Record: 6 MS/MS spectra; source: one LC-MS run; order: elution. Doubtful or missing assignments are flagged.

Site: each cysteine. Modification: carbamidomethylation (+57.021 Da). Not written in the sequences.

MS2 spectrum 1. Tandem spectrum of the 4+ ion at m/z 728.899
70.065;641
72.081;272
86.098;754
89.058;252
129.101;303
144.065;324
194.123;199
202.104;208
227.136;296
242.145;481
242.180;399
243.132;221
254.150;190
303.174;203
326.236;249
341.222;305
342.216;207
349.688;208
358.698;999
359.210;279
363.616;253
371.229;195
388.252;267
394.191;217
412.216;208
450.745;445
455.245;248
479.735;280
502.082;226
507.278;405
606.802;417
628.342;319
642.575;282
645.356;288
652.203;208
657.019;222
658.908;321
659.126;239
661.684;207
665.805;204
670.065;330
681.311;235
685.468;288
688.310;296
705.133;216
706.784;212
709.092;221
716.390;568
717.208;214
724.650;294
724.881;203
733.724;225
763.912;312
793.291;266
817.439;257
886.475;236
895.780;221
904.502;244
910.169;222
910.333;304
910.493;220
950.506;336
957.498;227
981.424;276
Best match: ALNDHHVLLEGTLLKPNMVTPGSEAKK
Certainty: 0.90
Theoretical neutral mass: 2911.5590 Da
Intensity explained: 33%
Bond coverage: 7 of 26
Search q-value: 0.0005
Observed mass: 2911.567 Da
Assignments: y7^2 358.70; imm(L/I) 86.10; imm(P) 70.07; y7 716.39; b8^2 450.75; b9^2 507.28; y18^2 950.51; b14^2 763.91; y1-H2O 129.10; b6 688.31; parent-NH3^4 724.65; imm(V) 72.08; y8 817.44; b7^2 394.19; y7-H2O^2 349.69

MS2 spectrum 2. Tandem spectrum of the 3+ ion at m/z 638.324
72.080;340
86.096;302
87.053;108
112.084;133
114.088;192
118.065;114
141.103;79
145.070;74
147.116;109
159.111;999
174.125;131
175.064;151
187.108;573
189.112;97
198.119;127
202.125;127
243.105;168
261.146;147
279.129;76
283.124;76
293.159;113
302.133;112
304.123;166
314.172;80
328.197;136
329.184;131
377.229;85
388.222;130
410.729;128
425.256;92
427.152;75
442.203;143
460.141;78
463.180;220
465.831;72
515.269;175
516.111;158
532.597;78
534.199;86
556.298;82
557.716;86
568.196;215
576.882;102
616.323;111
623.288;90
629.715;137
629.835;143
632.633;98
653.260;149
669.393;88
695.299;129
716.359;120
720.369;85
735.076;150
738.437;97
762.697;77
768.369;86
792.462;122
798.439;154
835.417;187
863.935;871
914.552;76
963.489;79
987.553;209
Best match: SVGGSSLNDGQIELMLHR
Certainty: 0.90
Theoretical neutral mass: 1911.9473 Da
Intensity explained: 36%
Bond coverage: 6 of 17
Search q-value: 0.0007
Observed mass: 1911.950 Da
Assignments: a2 159.11; y16^2 863.94; b2 187.11; imm(V) 72.08; imm(L/I) 86.10; y15^2 835.42; y6 798.44; y3 425.26; y5 669.39; y4 556.30

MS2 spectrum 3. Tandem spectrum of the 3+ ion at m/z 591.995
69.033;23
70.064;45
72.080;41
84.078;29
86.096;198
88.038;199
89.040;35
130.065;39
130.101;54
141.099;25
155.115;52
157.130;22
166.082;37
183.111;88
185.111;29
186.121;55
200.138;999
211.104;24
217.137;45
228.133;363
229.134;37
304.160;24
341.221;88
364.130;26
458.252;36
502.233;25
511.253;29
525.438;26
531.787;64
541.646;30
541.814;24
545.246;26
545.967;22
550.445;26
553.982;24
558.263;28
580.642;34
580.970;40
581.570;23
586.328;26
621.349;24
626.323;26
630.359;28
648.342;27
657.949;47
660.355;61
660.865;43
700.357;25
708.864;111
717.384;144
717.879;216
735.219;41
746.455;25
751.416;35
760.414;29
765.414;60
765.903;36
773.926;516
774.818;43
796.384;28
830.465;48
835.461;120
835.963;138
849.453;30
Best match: NILNGTVFREPILCK
Certainty: 0.99
Theoretical neutral mass: 1772.9607 Da
Intensity explained: 62%
Bond coverage: 7 of 14
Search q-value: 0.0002
Observed mass: 1772.963 Da
Assignments: a2 200.14; y13^2 773.93; b2 228.13; y12^2 13C 717.88; imm(L/I) 86.10; y12^2 717.38; y12-NH3^2 708.86; b3 341.22; y8^2 531.79; y11^2 660.36; y13-NH3^2 765.41; y14^2 830.47; imm(P) 70.06; imm(V) 72.08; y7^2 458.25; y5 630.36; parent-NH3^3 586.33; b2-NH3 211.10; y14^3 553.98

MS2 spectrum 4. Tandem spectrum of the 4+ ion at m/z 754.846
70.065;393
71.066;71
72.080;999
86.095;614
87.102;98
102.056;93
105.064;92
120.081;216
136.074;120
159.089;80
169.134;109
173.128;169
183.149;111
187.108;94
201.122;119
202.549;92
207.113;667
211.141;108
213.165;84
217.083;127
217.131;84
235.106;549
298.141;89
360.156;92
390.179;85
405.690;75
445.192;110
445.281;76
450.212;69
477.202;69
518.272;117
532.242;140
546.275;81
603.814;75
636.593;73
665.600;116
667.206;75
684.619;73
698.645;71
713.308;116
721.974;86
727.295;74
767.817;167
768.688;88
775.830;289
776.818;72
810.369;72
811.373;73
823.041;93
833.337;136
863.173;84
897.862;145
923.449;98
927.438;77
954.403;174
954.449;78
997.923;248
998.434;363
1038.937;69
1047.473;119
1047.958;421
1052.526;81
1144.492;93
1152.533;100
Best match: SFVSEYPIVSIEDPFDQDDWEHYAK
Certainty: 0.99
Theoretical neutral mass: 3015.3450 Da
Intensity explained: 65%
Bond coverage: 12 of 24
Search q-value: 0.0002
Observed mass: 3015.355 Da
Assignments: imm(V) 72.08; a2 207.11; imm(L/I) 86.10; b2 235.11; imm(P) 70.07; y12^2 775.83; y16^2 997.92; imm(F) 120.08; y15^2 954.40; y14^2 897.86; b5-H2O 532.24; y13^2 833.34; internal-SE 217.08; imm(Y) 136.07; y17^2 1047.47; y2-NH3 201.12; y4 518.27; b6 713.31; internal-SIED 445.19; y19^2 1152.53; b8 923.45; internal-VS 187.11; y20^3 823.04; imm(E) 102.06; internal-DPF 360.16; y19^3 768.69; imm(W) 159.09; y11^2 727.30; b7 13C 811.37; b7 810.37; y17^3 698.65; y17-NH3^2 1038.94

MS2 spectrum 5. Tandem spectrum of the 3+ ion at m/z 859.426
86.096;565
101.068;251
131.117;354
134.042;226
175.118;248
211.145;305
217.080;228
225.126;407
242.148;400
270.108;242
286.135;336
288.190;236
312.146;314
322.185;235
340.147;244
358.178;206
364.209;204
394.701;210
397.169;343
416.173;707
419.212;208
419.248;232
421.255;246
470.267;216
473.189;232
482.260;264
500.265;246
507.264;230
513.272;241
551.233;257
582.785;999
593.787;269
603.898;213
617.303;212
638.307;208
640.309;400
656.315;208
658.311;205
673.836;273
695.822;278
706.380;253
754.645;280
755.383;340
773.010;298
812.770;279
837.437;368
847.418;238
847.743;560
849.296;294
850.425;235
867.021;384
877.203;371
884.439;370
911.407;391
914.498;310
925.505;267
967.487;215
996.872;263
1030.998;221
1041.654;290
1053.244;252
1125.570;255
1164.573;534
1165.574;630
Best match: ELDGIQVELQATDPTEMGLDVFR
Certainty: 0.99
Theoretical neutral mass: 2575.2476 Da
Intensity explained: 39%
Bond coverage: 11 of 22
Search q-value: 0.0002
Observed mass: 2575.256 Da
Assignments: y10^2 582.79; internal-QATD 416.17; y10 13C 1165.57; imm(L/I) 86.10; y10 1164.57; b2-H2O 225.13; y11^2 640.31; b8 884.44; y7 837.44; b4-H2O 397.17; b7 755.38; b10 1125.57; y6 706.38; y1 175.12; y3 421.26; b3-H2O 340.15; y2 322.19; b6 656.32; y7^2 419.21; b6-H2O 638.31

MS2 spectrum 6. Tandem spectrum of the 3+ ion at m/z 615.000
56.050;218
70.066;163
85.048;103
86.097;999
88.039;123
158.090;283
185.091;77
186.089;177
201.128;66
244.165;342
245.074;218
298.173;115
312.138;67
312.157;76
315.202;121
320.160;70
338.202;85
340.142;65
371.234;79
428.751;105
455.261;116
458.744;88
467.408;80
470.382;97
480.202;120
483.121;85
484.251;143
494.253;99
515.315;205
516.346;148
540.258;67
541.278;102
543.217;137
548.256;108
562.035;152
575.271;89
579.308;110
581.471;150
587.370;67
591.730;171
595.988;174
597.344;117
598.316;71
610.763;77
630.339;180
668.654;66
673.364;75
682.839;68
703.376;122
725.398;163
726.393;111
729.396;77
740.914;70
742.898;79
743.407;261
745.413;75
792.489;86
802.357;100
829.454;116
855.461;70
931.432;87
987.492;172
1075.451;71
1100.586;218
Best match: NAPSIIFIDELDSIAPK
Certainty: 0.45
Competing matches: NAPSIIFIDEIDSIAPK (confidence 0.45)
Observed mass: 1841.978 Da
Assignments (best match): imm(L/I) 86.10; y2 244.17; a2 158.09; b7 743.41; internal-DE 245.07; y10 1100.59; y5 515.32; y6 630.34; b2 186.09; y9 987.49; imm(P) 70.07; b7-H2O 725.40; imm(D) 88.04; y3 315.20; y15^2 829.45; y3-NH3 298.17; b7-NH3 726.39; b6-NH3 579.31; y9^2 494.25; internal-PS 185.09; y8-NH3 855.46

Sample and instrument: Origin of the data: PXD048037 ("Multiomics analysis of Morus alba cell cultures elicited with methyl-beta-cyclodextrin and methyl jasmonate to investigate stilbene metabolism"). Origin (species): Morus alba. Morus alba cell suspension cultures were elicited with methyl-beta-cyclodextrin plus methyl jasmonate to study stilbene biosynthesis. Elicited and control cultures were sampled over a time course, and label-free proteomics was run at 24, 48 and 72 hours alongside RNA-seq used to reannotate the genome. Recorded for this sample: material: suspension culture cells; extract: total protein, phenol extraction, tryptic digest; time: 72 h. Protease for the digest: trypsin. Spectra were recorded on 6550 iFunnel Q-TOF LC/MS using CID fragmentation.